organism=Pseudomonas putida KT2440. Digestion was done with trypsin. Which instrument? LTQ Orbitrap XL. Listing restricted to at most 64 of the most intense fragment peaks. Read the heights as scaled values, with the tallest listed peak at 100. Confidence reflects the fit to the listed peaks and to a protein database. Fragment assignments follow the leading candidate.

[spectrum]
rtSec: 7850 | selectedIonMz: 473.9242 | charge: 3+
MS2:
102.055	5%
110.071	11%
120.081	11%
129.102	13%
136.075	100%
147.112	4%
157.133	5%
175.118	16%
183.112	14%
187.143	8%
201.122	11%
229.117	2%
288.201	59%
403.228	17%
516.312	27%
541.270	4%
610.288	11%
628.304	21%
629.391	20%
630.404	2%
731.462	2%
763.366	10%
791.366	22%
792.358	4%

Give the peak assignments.
175.118 = y1; 288.201 = y2; 403.228 = y3; 516.312 = y4; 629.391 = y5; 541.270 = b5; 628.304 = b6; 791.366 = b7; 610.288 = b6-H2O; 763.366 = a7; 201.122 = internal-ID-CO; 229.117 = internal-ID; 102.055 = imm. E; 136.075 = imm. Y

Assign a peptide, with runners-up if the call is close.
RPGTESYLIDLR
ID confidence: 0.99

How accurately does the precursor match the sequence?
The calculated m/z equals 473.9245; accordingly, the error equals -0.7 ppm.

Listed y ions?
y1, y2, y3, y4 and y5.